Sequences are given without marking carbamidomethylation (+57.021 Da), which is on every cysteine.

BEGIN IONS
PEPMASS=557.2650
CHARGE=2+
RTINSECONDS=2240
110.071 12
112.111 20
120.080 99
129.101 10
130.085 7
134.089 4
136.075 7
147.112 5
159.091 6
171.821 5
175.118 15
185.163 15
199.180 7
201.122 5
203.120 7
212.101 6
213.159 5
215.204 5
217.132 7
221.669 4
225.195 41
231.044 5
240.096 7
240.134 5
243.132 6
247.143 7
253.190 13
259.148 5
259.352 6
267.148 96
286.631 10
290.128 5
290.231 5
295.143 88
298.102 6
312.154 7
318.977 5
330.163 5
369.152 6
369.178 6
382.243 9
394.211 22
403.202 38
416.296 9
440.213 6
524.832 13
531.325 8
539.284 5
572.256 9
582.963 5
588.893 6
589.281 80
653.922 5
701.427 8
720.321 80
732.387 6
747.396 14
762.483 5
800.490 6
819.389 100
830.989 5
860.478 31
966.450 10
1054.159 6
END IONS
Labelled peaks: imm F = 120.08; imm W = 159.09; y1 = 175.12; FV internal = 247.14; a2 = 267.15; y5-NH3^2 = 286.63; b2 = 295.14; b3 = 394.21; y4 = 403.20; y5-NH3 = 572.26; y5 = 589.28; y6 = 720.32; y7 = 819.39; y8 = 966.45
Plausible peptides:
  FFVMWGGNR | high
Modifications: none
Calculated mass: 1112.5226 Da
Matched intensity: 62%
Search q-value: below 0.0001
Protein: Outermembrane protein (Fjoh_3514, A5FE38)
Residues: 36-44
Measured neutral mass: 1112.515 Da
Likely co-fragmented peptide: VLEGEIIDVAVDLRK/3 at m/z 556.99, with y1 = 147.11; b2 = 213.16; y3 = 416.30; y4 = 531.33; y6 = 701.43; y7 = 800.49

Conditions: The sample was taken from Flavobacterium johnsoniae UW101. Experimental condition: strain: UW101; material: soluble fraction; extract: SDS-PAGE gel bands, trypsin digest. Proteolysis: trypsin. Instrument for these spectra: Orbitrap Fusion Lumos.